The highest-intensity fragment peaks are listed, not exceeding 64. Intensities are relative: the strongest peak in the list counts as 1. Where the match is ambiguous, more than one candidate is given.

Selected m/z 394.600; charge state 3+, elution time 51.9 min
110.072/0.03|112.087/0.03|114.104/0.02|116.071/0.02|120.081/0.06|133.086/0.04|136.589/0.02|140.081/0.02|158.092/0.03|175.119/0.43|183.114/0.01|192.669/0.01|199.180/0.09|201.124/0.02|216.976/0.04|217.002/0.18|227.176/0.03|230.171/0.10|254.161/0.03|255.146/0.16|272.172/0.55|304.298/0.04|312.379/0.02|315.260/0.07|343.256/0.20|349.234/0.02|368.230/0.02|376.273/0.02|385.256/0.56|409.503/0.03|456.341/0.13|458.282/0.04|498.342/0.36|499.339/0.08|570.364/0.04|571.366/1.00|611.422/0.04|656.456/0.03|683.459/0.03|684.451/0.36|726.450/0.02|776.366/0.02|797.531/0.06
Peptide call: (+229.16)-IIDLIIPR
Confidence: near certain, 99%
Runners-up: nothing close
Molecular formula: C53[13C]4H101N12[15N]O13; Calculated monoisotopic mass: 1180.7746 Da; Matched intensity: 85%; Bonds covered: 7 of 7; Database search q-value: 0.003; Source protein: Delta-1-pyrroline-5-carboxylate synthase (Aldh18a1, A0A8I6AAN3); Protein's organism: Rattus norvegicus; Residues the ladder does not order: none
Annotation:
110.072/0.03 <unknown>|112.087/0.03 <immonium R-NH3>|114.104/0.02 <unknown>|116.071/0.02 <unknown>|120.081/0.06 <unknown>|133.086/0.04 <unknown>|136.589/0.02 <y2++>|140.081/0.02 <unknown>|158.092/0.03 <y1-NH3>|175.119/0.43 <y1>|183.114/0.01 <unknown>|192.669/0.01 <unknown>|199.180/0.09 <LI-CO internal>|201.124/0.02 <unknown>|216.976/0.04 <unknown>|217.002/0.18 <unknown>|227.176/0.03 <LI internal>|230.171/0.10 <tag ion>|254.161/0.03 <y2-H2O>|255.146/0.16 <y2-NH3>|272.172/0.55 <y2>|304.298/0.04 <unknown>|312.379/0.02 <unknown>|315.260/0.07 <a1>|343.256/0.20 <b1>|349.234/0.02 <unknown>|368.230/0.02 <y3-NH3>|376.273/0.02 <unknown>|385.256/0.56 <y3>|409.503/0.03 <unknown>|456.341/0.13 <b2>|458.282/0.04 <unknown>|498.342/0.36 <y4>|499.339/0.08 <unknown>|570.364/0.04 <unknown>|571.366/1.00 <b3>|611.422/0.04 <y5>|656.456/0.03 <a4>|683.459/0.03 <unknown>|684.451/0.36 <b4>|726.450/0.02 <y6>|776.366/0.02 <unknown>|797.531/0.06 <b5>

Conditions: The sample material stems from Rattus norvegicus. Conditions of this sample: material: adenohypophysis; multiplexed conditions: negative control and GnRH (gonadorelin) treated. Protease used: trypsin. Instrument = Q Exactive HF; fragmentation = HCD.